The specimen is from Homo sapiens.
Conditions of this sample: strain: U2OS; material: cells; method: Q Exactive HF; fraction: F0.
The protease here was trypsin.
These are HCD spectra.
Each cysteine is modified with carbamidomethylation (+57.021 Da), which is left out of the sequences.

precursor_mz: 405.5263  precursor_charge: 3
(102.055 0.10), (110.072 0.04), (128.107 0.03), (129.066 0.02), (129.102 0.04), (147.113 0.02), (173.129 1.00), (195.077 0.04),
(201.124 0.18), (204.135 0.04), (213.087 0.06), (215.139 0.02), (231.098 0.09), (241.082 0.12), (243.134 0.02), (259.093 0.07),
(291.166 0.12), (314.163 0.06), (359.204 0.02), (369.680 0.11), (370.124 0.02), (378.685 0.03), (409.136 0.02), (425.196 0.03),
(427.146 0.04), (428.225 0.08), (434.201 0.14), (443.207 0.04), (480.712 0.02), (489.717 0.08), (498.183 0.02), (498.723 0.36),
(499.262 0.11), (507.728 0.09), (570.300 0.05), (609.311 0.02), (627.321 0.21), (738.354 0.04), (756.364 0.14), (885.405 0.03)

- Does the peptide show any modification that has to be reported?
  No reportable modification.

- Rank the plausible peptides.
  1. SLEEEGAAHSGK (0.99)

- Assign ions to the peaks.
  147.113 is y1, 204.135 is y2, 291.166 is y3, 428.225 is y4, 499.262 is y5, 570.300 is y6, 627.321 is y7, 314.163 is y7^2, 756.364 is y8, 378.685 is y8^2, 885.405 is y9, 443.207 is y9^2, 507.728 is y10^2, 201.124 is b2, 129.102 is y1-H2O, 609.311 is y7-H2O, 738.354 is y8-H2O, 369.680 is y8-H2O^2, 434.201 is y9-H2O^2, 498.723 is y10-H2O^2, 173.129 is a2, 129.066 is internal-GA, 215.139 is internal-LE-CO, 231.098 is internal-EE-CO, 241.082 is internal-EE-H2O, 243.134 is internal-LE, 259.093 is internal-EE, 102.055 is imm. E, 110.072 is imm. H

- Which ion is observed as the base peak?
  m/z 173.129 is assigned as a2, that is, the first 2 residues (SL), charge 1+, minus CO.

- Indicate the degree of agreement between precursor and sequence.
  The calculated m/z is 405.5264, so the error is -0.3 ppm.

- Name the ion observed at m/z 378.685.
  The peak at m/z 378.685 is assigned to y8^2, which represents the last 8 residues (EGAAHSGK), charge 2+.